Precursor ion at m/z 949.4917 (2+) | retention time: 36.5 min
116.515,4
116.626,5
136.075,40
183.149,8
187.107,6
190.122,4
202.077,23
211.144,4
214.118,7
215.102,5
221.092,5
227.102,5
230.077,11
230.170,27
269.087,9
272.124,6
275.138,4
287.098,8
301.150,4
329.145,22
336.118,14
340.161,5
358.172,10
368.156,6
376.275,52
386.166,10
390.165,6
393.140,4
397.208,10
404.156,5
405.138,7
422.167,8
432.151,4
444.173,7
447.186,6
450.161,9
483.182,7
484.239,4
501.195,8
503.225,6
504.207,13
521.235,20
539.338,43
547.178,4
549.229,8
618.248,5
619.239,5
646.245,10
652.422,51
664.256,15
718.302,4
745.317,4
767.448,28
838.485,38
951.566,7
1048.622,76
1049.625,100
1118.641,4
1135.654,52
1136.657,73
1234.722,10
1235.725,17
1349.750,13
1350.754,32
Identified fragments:
y1 +K(+229.16) 376.28
y2 +Y 539.34
y3 +L 652.42
y4 +D 767.45
y5 +A 838.49
y6 +I 951.57
y7 +P 1048.62
y8 +S 1135.65
y9 +V 1234.72
y10 +D 1349.75
b2 +YG 221.09
b3 +D 336.12
b4 +G 393.14
b5 +G 450.16
b6 +V 549.23
b7 +D 664.26
b5-18 432.15
b7-18 646.25
b8-18 745.32
a5 422.17
a6 521.24
int PI-28 183.15
int VS 187.11
int PI 211.14
int GGV 214.12
int VD 215.10
int GDG 230.08
int GVD 272.12
int GDGG 287.10
int DGGV 329.15
int PIAD 397.21
Y immonium 136.08
intact tag 230.17
y7+i 1049.63
Call: YGDGGVDVSPIADLYK(+229.16)
ID confidence: 0.99
Competing matches: n/a
Mods: a TMT 6/10/11-plex tag on K16 | Monoisotopic mass: 1896.9672 Da | Share of listed intensity explained: 71% | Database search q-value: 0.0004 | Precursor neutral mass: 1896.969 Da

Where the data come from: Source organism: Chryseobacterium sp. P567. Sample conditions: strain: WX1; material: cells; time: 24 h; medium: doxycycline degradation medium. Proteolytic enzyme: trypsin. MS/MS on Orbitrap Exploris 480, fragmentation by HCD.